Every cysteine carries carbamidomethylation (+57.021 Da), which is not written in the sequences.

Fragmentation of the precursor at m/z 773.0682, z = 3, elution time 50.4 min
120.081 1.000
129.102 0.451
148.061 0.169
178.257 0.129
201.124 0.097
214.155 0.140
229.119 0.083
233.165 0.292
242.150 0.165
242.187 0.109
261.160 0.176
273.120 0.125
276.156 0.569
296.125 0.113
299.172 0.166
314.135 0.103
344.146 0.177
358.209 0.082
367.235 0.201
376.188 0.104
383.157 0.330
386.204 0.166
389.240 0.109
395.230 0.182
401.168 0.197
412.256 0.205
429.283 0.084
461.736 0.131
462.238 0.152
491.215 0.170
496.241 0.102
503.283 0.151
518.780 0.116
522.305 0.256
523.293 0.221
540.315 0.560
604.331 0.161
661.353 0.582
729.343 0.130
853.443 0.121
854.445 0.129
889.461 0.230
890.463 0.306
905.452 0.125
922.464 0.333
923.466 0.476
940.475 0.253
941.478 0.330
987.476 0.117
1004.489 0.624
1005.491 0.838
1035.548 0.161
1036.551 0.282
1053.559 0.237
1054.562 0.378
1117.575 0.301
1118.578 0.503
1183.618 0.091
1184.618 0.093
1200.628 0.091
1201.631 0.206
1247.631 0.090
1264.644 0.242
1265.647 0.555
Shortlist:
1) QLGLQPSESIFLDDLGTNLKE	very high
Mods: none
Molecular formula: C102H165N25O36
Matched intensity: 60%
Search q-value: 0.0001
Protein's organism: Homo sapiens
Observed mass: 2316.183 Da
Fragment ions: Imm-F 120.081; y1 148.061; int. SI 201.124; a2 214.155; int. LD 229.119; int. IF-28 233.165; b2 242.150; int. LK 242.187; int. IF 261.160; int. GTN 273.120; y2 276.156; int. PSE-18 296.125; b3 299.172; int. PSE 314.135; int. LDD 344.146; int. FLD 376.188; int. LGTN 386.204; y3 389.240; b4-17 395.230; int. PSES 401.168; b4 412.256; int. FLDD 491.215; y4 503.283; b5-18 522.305; b5-17 523.293; b5 540.315; y5 604.331; y6 661.353; b8 853.443; b8 iso1 854.445; y8 889.461; b9-18 922.464; b9 940.475; y9 1004.489; b10-18 1035.548; b10 1053.559; y10 1117.575; b11 1200.628; y11 1264.644

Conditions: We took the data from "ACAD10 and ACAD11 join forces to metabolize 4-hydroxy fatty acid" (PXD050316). Sample origin: Homo sapiens. Conditions of this sample: material: cell lysate affinity pull-down; extract: anti-HA pull-down. Protease: Glu-C. Instrument used: Orbitrap Fusion Lumos. Fragmentation used: HCD.